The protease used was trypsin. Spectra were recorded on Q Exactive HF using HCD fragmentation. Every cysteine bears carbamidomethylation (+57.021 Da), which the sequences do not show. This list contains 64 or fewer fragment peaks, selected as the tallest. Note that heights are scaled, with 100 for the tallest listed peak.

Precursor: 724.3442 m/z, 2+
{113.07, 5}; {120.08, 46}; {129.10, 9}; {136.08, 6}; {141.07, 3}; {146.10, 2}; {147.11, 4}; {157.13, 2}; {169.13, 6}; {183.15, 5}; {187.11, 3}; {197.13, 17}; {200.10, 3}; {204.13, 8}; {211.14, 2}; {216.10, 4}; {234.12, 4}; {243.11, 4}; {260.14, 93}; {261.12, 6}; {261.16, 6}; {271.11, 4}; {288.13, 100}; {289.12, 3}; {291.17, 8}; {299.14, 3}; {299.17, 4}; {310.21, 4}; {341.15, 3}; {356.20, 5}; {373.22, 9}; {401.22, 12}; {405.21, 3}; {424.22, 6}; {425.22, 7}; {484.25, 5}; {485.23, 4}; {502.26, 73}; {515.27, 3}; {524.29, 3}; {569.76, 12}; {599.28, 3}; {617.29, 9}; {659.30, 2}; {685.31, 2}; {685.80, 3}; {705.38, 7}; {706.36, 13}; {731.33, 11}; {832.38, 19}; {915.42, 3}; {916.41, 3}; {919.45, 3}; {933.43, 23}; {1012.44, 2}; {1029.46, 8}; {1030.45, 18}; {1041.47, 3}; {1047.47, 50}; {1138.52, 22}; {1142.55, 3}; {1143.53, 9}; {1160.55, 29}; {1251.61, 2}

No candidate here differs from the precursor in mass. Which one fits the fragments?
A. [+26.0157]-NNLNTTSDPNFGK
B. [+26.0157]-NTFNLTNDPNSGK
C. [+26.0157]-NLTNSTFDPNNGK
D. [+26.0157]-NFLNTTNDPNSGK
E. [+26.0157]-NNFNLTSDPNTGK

Choose D, [+26.0157]-NFLNTTNDPNSGK. Compare the matched b and y ions: 3 for A, 9 for B, 3 for C, 14 for D and 4 for E.

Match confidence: strong, 85%
Marked peaks:
113.07 → a1
120.08 → Imm-F
129.10 → y1-H2O
141.07 → b1
147.11 → y1
187.11 → y2-NH3
204.13 → y2
216.10 → internal NT
260.14 → a2
271.11 → b2-NH3
288.13 → b2
291.17 → y3
299.14 → internal PNS
373.22 → a3
401.22 → b3
405.21 → y4
484.25 → y5-H2O
485.23 → y5-NH3
502.26 → y5
599.28 → b5-NH3
617.29 → y6
731.33 → y7
832.38 → y8
915.42 → y9-H2O
933.43 → y9
1029.46 → y10-H2O
1030.45 → y10-NH3
1047.47 → y10
1142.55 → y11-H2O
1143.53 → y11-NH3
1160.55 → y11